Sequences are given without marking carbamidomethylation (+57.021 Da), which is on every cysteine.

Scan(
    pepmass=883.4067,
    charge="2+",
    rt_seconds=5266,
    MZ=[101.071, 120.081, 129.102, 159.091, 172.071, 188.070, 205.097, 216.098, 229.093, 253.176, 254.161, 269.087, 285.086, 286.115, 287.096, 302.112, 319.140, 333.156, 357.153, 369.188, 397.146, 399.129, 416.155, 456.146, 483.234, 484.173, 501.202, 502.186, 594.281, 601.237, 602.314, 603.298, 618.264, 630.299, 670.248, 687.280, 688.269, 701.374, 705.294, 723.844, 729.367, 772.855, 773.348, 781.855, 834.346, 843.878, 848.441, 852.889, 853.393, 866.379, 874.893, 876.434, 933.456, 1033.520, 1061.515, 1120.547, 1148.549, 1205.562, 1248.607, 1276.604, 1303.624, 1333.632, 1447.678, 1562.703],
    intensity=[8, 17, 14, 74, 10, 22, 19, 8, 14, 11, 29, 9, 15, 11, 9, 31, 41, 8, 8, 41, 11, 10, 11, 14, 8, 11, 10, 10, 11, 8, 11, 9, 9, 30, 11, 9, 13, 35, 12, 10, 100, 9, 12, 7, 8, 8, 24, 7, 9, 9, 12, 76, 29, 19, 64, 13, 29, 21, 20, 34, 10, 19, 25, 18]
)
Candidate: RPDNFVFGQSGAGNNW
Estimated probability: 99%
Modifications: none
Elemental formula: C78H108N24O24
Theoretical neutral mass: 1764.7968 Da
Cleavages seen: 14 of 15
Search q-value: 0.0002
Neutral mass: 1764.799 Da
Peaks accounted for: 101.071 -> immonium Q | 120.081 -> immonium F | 159.091 -> immonium W | 172.071 -> internal GN | 205.097 -> y1 | 216.098 -> internal QS | 229.093 -> internal NN | 254.161 -> b2 | 286.115 -> internal GNN | 302.112 -> y2-NH3 | 319.140 -> y2 | 333.156 -> internal FGQ | 357.153 -> internal AGNN | 369.188 -> b3 | 416.155 -> y3-NH3 | 483.234 -> b4 | 594.281 -> b11-H2O^2 | 601.237 -> y6-NH3 | 618.264 -> y6 | 630.299 -> b5 | 687.280 -> y7-H2O | 688.269 -> y7-NH3 | 701.374 -> a6 | 705.294 -> y7 | 729.367 -> b6 | 848.441 -> a7 | 874.893 -> prec-NH3^2 | 876.434 -> b7 | 933.456 -> b8 | 1033.520 -> a9 | 1061.515 -> b9 | 1120.547 -> a10 | 1148.549 -> b10 | 1205.562 -> b11 | 1248.607 -> a12 | 1276.604 -> b12 | 1333.632 -> b13 | 1447.678 -> b14

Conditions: This sample is of Homo sapiens origin. Experimental condition: material: prefrontal cortex, sarkosyl-insoluble filament extract; clinical group: FTLD-TDP type C; extract: sarkosyl-insoluble, chymotrypsin digest; fraction: 4. The protease here was chymotrypsin. Fragment spectra were generated by HCD and measured on Q Exactive Plus.